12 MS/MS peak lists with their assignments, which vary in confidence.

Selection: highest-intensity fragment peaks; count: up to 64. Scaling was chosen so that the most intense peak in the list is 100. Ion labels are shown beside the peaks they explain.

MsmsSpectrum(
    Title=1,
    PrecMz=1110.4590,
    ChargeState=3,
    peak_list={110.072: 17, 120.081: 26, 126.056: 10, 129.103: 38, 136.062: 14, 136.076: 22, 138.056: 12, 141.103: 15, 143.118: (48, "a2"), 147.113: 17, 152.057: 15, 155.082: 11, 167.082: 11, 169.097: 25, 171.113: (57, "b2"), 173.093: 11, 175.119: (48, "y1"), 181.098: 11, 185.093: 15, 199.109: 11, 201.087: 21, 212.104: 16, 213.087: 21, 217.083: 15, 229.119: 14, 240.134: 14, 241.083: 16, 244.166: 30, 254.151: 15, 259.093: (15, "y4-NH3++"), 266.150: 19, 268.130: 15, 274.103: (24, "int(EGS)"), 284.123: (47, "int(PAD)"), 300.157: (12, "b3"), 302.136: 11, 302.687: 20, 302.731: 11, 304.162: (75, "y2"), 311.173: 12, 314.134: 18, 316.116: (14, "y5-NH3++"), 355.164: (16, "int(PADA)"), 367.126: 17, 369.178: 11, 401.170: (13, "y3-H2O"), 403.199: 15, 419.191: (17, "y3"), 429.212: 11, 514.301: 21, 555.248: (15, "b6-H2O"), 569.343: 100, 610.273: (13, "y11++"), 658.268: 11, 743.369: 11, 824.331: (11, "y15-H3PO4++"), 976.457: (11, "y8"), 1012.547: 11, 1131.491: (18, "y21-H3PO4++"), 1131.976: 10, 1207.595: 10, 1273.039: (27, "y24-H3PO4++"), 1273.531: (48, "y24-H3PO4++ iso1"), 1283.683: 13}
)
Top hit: AVEEGSLPADALLSDDDES[Phospho]DAGDRTANDDER picked at isotope +1
Estimated confidence: fairly high
Molecular formula: C128H203N38O64P
Bond coverage: 7 of 30
Protein match: Membrane protein TMS1 (NCU07986, Q7SAQ3)

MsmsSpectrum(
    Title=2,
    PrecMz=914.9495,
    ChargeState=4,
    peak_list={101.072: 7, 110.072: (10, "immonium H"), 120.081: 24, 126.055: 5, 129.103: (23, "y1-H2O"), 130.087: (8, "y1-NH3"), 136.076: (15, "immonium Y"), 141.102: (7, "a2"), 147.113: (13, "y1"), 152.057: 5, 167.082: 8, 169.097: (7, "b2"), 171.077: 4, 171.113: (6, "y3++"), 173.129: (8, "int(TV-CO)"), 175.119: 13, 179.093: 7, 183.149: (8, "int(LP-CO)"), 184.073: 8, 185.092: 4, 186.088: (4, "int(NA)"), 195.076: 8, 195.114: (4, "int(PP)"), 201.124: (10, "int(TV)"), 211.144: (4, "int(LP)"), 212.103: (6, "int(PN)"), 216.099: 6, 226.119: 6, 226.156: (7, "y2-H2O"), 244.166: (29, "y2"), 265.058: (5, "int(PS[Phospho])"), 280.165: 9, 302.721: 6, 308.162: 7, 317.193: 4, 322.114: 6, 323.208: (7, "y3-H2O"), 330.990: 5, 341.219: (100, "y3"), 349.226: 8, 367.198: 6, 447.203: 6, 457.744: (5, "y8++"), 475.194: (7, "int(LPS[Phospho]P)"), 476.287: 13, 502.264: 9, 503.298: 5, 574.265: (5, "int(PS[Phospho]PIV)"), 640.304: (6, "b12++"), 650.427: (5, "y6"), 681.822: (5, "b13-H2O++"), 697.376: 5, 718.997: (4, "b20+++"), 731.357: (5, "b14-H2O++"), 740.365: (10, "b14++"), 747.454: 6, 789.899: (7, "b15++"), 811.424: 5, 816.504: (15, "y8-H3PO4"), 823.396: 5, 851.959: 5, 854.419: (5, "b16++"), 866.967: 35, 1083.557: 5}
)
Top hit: APNKPEGHYGIDTVVEDM[Oxidation]NATSIATLPS[Phospho]PIVPPK picked at isotope +2
Estimated confidence: medium
Next best: APNKPEGHYGIDTVVEDM[Oxidation]N[Deamidated]ATSIATLPS[Phospho]PIVPPK picked at isotope +1 - very low
Protein match: phosphoserine phosphatase (NCU02004, Q7SFM8)

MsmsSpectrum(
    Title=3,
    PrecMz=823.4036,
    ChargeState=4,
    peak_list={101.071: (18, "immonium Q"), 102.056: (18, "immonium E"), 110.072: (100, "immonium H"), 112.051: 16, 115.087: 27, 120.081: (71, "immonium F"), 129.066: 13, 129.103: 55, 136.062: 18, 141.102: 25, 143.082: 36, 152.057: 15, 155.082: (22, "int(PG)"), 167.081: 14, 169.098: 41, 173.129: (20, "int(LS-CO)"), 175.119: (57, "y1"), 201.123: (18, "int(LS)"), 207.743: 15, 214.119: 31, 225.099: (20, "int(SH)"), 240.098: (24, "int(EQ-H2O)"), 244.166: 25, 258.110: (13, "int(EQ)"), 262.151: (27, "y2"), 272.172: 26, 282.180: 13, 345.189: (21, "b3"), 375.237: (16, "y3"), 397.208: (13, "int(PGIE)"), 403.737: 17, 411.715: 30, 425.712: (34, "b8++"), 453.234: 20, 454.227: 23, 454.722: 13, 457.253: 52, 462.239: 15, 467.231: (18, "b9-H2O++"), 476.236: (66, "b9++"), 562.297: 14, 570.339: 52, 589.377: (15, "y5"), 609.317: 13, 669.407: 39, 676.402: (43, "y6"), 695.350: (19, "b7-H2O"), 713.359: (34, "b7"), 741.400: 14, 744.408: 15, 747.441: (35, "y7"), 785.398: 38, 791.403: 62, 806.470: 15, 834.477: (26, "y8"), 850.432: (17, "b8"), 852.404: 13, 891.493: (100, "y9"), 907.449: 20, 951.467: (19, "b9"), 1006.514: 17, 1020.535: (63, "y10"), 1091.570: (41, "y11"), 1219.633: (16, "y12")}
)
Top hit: TSRPSPSHTPFKS[Phospho]PSPGIEQAEGSASTLLSR picked at isotope +1
Estimated confidence: low
Next best: TSRPSPSHTPFKSPS[Phospho]PGIEQAEGSASTLLSR picked at isotope +1 - very low
Protein match: RNA binding protein Jsn1 (NCU06199, Q7SBC4)

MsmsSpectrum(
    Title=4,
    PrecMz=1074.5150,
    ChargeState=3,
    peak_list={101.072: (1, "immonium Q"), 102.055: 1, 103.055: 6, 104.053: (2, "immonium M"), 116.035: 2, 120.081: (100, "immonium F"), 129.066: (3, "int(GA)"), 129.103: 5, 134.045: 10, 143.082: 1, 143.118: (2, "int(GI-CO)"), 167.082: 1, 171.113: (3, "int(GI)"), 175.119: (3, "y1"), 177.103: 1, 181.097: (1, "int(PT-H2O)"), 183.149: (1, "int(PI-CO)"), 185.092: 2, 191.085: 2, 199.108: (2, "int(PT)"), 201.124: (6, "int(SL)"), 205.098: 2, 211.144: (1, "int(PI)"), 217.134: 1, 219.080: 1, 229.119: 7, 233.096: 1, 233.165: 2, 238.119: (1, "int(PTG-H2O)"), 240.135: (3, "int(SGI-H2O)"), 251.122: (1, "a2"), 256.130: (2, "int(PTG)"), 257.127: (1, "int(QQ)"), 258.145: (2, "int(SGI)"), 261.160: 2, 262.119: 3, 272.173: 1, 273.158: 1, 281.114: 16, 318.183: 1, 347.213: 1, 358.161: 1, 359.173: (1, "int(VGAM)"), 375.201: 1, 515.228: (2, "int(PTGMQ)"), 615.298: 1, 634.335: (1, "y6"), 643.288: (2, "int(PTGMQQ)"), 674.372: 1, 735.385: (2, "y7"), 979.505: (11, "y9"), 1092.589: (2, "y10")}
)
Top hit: MFSGIGTGVGAMS[Phospho]PIPTGMQQLPFTGASLMR picked at isotope +1
Estimated confidence: very low
Next best: MFS[Phospho]GIGTGVGAMSPIPTGMQQLPFTGASLMR picked at isotope +1 - very low; MFSGIGTGVGAMSPIPT[Phospho]GMQQLPFTGASLMR picked at isotope +1 - very low; MFSGIGT[Phospho]GVGAMSPIPTGMQQLPFTGASLMR picked at isotope +1 - very low

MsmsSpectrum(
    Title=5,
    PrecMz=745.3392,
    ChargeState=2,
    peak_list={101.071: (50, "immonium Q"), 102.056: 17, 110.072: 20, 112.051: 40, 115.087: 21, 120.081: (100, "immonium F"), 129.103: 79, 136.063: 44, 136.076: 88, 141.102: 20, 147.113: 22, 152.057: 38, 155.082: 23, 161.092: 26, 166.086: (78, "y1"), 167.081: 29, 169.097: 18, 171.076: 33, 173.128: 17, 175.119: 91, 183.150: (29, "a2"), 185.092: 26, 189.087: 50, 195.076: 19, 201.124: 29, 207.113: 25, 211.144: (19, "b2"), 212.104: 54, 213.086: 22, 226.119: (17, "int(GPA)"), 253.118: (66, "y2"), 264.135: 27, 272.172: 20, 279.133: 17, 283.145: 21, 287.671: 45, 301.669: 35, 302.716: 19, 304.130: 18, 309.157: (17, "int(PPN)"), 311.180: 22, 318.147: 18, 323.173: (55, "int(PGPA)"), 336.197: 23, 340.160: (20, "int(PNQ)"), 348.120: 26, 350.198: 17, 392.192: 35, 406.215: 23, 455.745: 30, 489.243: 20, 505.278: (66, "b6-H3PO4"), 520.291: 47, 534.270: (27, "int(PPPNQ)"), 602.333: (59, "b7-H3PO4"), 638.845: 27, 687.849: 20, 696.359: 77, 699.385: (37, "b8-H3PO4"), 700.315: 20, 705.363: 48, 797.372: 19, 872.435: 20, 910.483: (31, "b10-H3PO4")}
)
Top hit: IPGPAS[Phospho]PPPNQTSF
Estimated confidence: high
Molecular formula: C64H97N16O23P
Error: -0.8 ppm
Bond coverage: 3 of 13
Protein match: Vacuolar protein-sorting protein bro-1 (bro-1, Q7SAN9)

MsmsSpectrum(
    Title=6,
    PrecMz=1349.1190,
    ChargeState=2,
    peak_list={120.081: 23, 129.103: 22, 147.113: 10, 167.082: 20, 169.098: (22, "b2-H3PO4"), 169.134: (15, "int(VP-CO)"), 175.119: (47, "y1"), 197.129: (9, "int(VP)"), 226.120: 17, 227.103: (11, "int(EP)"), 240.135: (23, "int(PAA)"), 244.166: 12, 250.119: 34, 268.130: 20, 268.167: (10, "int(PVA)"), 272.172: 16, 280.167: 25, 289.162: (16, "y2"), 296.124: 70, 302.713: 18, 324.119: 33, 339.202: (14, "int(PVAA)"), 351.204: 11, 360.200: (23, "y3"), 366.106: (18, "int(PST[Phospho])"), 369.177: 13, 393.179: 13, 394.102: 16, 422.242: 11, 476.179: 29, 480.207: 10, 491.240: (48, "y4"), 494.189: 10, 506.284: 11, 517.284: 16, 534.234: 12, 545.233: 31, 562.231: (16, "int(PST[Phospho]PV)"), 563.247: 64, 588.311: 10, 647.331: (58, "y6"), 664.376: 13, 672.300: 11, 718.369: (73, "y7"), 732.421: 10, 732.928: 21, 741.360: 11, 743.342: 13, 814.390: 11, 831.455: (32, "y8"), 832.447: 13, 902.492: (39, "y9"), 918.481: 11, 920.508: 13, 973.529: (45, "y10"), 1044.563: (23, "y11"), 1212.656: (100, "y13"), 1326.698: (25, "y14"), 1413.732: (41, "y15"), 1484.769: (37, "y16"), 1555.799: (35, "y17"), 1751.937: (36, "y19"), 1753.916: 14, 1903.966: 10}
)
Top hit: S[Phospho]VPSEPST[Phospho]PVAASNPAAAAIAGVMANR picked at isotope +1
Estimated confidence: very low
Next best: S[Phospho]VPS[Phospho]EPSTPVAASNPAAAAIAGVMANR picked at isotope +1 - very low; SVPS[Phospho]EPST[Phospho]PVAASNPAAAAIAGVMANR picked at isotope +1 - very low; S[Phospho]VPSEPS[Phospho]TPVAASNPAAAAIAGVMANR picked at isotope +1 - very low
Protein match: Actin cytoskeleton-regulatory complex protein SLA1 (NCU02978, V5IRG8)

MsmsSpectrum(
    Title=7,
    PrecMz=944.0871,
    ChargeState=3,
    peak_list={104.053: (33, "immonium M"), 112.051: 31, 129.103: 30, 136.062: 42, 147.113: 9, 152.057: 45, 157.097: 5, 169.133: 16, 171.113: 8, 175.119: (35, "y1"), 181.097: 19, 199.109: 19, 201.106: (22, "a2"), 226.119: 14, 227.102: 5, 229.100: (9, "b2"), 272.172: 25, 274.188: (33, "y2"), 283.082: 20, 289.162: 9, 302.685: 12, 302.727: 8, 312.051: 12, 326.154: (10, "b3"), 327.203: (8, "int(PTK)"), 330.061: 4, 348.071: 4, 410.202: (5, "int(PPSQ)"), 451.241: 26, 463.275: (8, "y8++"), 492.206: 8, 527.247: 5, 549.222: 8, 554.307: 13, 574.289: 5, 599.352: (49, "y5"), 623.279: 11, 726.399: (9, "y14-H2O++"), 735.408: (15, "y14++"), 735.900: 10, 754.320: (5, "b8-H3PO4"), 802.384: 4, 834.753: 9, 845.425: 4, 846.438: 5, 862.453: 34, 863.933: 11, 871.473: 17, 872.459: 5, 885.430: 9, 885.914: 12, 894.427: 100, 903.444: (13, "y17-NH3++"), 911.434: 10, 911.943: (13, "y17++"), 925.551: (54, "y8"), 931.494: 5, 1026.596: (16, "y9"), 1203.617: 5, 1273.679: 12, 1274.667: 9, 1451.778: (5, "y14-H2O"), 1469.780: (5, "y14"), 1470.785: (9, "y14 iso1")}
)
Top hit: MPPSQSGS[Phospho]PGSS[Phospho]VPTSSATPTKPVEVR picked at isotope +2
Estimated confidence: very low
Next best: MPPSQSGS[Phospho]PGS[Phospho]SVPTSSATPTKPVEVR picked at isotope +2 - very low; MPPSQS[Phospho]GSPGSS[Phospho]VPTSSATPTKPVEVR picked at isotope +2 - very low; MPPS[Phospho]QSGSPGSS[Phospho]VPTSSATPTKPVEVR picked at isotope +2 - very low

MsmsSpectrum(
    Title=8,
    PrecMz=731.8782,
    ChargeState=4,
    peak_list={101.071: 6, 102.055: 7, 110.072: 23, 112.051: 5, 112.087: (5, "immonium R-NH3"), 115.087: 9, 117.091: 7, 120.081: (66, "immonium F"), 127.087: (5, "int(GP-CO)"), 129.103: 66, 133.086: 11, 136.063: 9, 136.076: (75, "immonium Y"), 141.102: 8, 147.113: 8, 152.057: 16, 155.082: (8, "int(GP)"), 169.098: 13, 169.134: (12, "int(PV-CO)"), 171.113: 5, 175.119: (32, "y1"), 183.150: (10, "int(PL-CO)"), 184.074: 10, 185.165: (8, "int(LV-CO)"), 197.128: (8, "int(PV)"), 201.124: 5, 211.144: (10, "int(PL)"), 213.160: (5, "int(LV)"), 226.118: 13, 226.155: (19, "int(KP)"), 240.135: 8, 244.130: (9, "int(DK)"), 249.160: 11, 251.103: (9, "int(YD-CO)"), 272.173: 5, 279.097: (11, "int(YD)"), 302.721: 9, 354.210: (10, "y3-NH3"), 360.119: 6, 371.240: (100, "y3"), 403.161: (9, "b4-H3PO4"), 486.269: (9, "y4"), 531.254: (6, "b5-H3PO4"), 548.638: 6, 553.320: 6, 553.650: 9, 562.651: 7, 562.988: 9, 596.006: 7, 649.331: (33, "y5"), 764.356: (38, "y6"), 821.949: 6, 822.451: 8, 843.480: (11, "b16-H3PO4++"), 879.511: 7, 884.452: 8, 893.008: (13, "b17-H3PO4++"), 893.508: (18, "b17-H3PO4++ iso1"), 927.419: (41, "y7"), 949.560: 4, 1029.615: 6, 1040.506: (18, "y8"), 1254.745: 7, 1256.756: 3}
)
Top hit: AS[Phospho]FDKPKPKPKPDGPLVLYDYDPVR picked at isotope +2
Estimated confidence: fairly high
Molecular formula: C133H205N32O40P
Bond coverage: 7 of 24
Protein match: Uncharacterized protein (NCU08006, Q7SAN5)

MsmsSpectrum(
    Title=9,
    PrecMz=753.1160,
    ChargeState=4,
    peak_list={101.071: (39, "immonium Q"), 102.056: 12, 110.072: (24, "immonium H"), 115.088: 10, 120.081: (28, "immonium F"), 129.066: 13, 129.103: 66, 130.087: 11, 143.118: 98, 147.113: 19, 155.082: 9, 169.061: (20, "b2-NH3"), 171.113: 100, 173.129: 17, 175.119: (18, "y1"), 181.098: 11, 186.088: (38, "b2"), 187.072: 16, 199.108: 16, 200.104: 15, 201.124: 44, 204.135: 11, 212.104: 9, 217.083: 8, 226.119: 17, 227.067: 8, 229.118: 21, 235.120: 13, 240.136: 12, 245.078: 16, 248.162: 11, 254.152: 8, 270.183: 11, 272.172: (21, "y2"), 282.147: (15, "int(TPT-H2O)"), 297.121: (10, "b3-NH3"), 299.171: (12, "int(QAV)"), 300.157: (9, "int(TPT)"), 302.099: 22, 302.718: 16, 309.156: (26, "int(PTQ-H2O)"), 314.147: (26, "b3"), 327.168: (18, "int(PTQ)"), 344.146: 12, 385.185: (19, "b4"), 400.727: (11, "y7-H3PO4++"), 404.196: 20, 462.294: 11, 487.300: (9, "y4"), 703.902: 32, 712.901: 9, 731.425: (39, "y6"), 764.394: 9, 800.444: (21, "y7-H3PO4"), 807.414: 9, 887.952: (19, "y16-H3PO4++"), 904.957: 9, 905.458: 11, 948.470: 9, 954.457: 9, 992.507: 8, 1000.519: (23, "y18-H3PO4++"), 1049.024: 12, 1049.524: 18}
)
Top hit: GQQAVTPTQPQPHVGNNNNKS[Phospho]PFSKPR picked at isotope +1
Estimated confidence: fairly high
Next best: GQQAVTPTQ[Deamidated]PQPHVGNNNNKS[Phospho]PFSKPR - very low
Molecular formula: C125H199N42O43P
Bond coverage: 7 of 26
Protein match: Calponin-homology (CH) domain-containing protein (NCU00277, Q7RZT7)

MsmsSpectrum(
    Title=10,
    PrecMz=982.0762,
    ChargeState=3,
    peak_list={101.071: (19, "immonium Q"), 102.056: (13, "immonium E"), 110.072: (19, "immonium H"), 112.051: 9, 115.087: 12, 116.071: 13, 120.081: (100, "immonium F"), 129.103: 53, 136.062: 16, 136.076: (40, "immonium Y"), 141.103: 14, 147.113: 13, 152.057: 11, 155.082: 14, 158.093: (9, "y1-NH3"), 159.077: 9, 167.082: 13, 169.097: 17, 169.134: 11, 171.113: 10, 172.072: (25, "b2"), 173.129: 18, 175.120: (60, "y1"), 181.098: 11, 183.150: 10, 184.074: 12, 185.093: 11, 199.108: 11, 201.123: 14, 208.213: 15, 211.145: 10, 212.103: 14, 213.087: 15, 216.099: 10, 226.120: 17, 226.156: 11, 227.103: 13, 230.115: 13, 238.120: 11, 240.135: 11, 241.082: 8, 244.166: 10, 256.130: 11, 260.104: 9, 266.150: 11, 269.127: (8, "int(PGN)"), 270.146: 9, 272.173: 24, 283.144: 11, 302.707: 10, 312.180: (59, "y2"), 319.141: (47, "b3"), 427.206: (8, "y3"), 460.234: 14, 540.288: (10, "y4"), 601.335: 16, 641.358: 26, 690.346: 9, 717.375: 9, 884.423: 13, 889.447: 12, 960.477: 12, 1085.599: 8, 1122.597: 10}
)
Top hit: NGFYSQPGNNFSNTS[Phospho]IDS[Phospho]EALLDHR picked at isotope +1
Estimated confidence: very low
Next best: NGFYS[Phospho]QPGNNFSNTS[Phospho]IDSEALLDHR picked at isotope +1 - very low; NGFYS[Phospho]QPGNNFS[Phospho]NTSIDSEALLDHR picked at isotope +1 - very low; NGFYS[Phospho]QPGNNFSNTSIDS[Phospho]EALLDHR picked at isotope +1 - very low

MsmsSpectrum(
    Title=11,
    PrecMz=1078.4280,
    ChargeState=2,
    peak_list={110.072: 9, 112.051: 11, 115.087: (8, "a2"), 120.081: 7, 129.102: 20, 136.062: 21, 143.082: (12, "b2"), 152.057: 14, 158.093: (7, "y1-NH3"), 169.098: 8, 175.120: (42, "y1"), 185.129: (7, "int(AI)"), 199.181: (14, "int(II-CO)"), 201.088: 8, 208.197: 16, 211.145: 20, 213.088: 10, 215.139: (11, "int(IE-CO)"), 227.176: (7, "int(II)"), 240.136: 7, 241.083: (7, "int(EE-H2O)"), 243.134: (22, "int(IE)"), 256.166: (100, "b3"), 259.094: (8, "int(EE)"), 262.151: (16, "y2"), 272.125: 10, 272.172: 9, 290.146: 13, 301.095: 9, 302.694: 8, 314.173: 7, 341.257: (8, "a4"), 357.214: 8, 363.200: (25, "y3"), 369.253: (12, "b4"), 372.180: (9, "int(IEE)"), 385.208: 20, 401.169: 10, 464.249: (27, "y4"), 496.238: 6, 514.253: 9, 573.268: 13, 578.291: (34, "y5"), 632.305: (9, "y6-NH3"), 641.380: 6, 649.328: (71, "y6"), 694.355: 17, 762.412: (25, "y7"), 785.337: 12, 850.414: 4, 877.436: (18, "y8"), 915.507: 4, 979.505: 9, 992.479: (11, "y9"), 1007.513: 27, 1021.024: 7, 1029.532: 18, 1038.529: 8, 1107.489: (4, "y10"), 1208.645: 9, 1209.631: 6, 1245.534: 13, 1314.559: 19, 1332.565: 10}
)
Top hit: AAIIEES[Phospho]SS[Phospho]DDDIANTTSR picked at isotope +1
Estimated confidence: low
Next best: AAIIEES[Phospho]S[Phospho]SDDDIANTTSR picked at isotope +1 - very low; AAIIEESS[Phospho]S[Phospho]DDDIANTTSR picked at isotope +1 - very low
Protein match: Structural maintenance of chromosomes protein 4 (NCU09063, Q7S1T6)

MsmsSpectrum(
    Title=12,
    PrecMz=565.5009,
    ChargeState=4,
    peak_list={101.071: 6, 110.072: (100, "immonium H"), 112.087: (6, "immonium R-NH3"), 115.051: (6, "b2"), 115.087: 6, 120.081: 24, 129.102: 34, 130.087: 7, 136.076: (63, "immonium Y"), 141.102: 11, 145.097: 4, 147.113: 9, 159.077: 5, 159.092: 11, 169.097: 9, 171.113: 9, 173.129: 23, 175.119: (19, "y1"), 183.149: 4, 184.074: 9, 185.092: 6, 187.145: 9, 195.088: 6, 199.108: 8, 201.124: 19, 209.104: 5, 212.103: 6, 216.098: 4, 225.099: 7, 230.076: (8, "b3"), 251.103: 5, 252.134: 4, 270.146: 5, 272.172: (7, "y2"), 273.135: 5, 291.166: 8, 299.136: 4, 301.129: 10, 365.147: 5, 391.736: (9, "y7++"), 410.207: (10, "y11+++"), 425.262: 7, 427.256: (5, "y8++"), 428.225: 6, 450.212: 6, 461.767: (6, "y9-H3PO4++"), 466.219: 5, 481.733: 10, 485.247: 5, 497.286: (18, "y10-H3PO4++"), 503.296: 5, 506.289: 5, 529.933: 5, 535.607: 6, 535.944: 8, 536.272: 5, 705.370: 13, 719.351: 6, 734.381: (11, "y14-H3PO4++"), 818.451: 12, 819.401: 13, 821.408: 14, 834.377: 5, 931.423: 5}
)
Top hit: GGDYYHSSYHAS[Phospho]APSLGRPR picked at isotope +1
Estimated confidence: low
Next best: GGDYYHS[Phospho]SYHASAPSLGRPR picked at isotope +1 - very low; GGDYYHSS[Phospho]YHASAPSLGRPR picked at isotope +1 - very low

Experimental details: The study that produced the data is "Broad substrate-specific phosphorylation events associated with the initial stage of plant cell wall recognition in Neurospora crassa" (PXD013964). Organism(s): Neurospora crassa. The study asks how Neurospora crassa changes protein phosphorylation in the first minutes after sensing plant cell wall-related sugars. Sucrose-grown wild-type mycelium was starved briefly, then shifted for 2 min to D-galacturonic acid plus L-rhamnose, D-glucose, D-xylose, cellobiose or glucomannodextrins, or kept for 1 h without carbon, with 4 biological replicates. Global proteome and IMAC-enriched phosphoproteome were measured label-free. Digest: trypsin. The spectra were recorded on Q Exactive.